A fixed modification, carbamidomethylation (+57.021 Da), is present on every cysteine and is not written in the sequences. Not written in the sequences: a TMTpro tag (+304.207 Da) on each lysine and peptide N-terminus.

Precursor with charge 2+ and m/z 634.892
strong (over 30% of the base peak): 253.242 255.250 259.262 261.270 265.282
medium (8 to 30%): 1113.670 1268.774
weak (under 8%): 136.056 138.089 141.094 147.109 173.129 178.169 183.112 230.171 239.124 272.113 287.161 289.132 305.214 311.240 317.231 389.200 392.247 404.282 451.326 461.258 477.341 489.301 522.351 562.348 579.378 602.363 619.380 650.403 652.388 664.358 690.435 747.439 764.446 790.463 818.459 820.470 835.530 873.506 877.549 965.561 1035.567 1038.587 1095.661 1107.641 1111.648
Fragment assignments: y1 at 451.326 | y2 at 522.351 | y3 at 579.378 | y4 at 650.403 | y5 at 764.446 | y6 at 877.549 | b1 at 392.247 | b3 at 619.380 | b5 at 747.439 | b6 at 818.459 | y3-NH3 at 562.348 | a2 at 477.341 | parent at 1268.774 | cleaved tag at 305.214
Best hit: SINAGAK - 0.90
Chemical formula: C43[13C]14H99N11[15N]4O16
Calculated mass: 1267.7745 Da
Residues whose order the peaks leave open: none

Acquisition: Organism(s): Cricetulus griseus. The sample: run type: fraction series; strain: CHO-K1 GS; material: cells; extract: tryptic peptides, high pH reversed-phase fraction; fraction: fraction 3. The protease here was trypsin. Data were collected on timsTOF Pro.